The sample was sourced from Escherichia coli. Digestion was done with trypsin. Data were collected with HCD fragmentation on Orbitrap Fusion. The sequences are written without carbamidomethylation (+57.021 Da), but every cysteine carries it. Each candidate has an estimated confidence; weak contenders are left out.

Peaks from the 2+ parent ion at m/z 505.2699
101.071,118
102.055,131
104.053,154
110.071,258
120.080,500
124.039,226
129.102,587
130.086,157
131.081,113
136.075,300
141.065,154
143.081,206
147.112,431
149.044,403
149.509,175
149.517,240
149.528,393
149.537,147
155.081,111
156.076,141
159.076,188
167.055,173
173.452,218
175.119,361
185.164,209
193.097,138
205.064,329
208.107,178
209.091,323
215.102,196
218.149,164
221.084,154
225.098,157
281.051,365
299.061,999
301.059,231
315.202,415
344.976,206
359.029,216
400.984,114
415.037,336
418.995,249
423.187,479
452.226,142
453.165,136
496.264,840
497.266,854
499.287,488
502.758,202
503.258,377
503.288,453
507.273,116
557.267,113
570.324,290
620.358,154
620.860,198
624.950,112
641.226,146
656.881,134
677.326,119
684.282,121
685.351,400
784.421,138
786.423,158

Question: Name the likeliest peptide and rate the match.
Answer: QPVDAPSPAK
Est. probability: 0.99

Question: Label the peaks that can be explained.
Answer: 101.07 a1, 129.10 y1-H2O, 130.09 y1-NH3, 147.11 y1, 208.11 b2-H2O, 209.09 b2-NH3, 218.15 y2, 315.20 y3, 423.19 b4-NH3, 496.26 precursor-H2O++, 499.29 y5, 570.32 y6, 677.33 b7-H2O, 685.35 y7, 784.42 y8

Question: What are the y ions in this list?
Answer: y1, y2, y3, y5, y6, y7 and y8.